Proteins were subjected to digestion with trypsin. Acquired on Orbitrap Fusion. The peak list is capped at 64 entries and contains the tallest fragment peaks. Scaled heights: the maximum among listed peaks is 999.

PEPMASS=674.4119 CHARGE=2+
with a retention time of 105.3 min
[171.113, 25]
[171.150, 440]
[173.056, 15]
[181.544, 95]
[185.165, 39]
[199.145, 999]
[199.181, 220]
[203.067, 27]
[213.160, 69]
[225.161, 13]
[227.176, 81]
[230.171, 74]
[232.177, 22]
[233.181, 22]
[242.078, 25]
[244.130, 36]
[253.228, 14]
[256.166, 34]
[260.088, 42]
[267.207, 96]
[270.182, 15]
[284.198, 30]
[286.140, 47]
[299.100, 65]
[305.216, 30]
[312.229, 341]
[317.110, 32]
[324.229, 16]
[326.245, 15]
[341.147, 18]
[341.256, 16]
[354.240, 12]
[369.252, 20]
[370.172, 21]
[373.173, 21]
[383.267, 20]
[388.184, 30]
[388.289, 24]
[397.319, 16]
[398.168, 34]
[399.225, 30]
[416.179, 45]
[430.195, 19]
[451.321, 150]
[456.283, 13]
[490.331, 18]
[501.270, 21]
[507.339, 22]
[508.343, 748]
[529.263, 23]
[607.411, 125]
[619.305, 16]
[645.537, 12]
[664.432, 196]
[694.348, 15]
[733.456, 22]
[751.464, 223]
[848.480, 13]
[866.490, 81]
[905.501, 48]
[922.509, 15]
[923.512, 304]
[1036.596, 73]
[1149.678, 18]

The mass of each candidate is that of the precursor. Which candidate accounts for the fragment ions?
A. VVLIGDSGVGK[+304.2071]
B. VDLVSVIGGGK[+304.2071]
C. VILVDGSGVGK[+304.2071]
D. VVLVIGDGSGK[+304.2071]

A, namely VVLIGDSGVGK[+304.2071]. Matched b and y ions per candidate: 11 for A, 2 for B, 8 for C and 6 for D.

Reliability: high, 99%
Peak annotations: 171.113 -> IG internal, 171.150 -> a2, 173.056 -> GD internal, 185.165 -> VL-CO internal, 199.145 -> b2, 199.181 -> LI-CO internal, 203.067 -> DS internal, 213.160 -> VL internal, 227.176 -> LI internal, 242.078 -> GDS-H2O internal, 244.130 -> SGV internal, 260.088 -> GDS internal, 284.198 -> LIG internal, 286.140 -> IGD internal, 305.216 -> cleaved tag, 312.229 -> b3, 317.110 -> GDSG internal, 326.245 -> VLI internal, 373.173 -> IGDS internal, 383.267 -> VLIG internal, 399.225 -> LIGD internal, 451.321 -> y1, 490.331 -> y2-H2O, 508.343 -> y2, 607.411 -> y3, 664.432 -> y4, 733.456 -> y5-H2O, 751.464 -> y5, 848.480 -> y6-H2O, 866.490 -> y6, 905.501 -> y7-H2O, 923.512 -> y7, 1036.596 -> y8, 1149.678 -> y9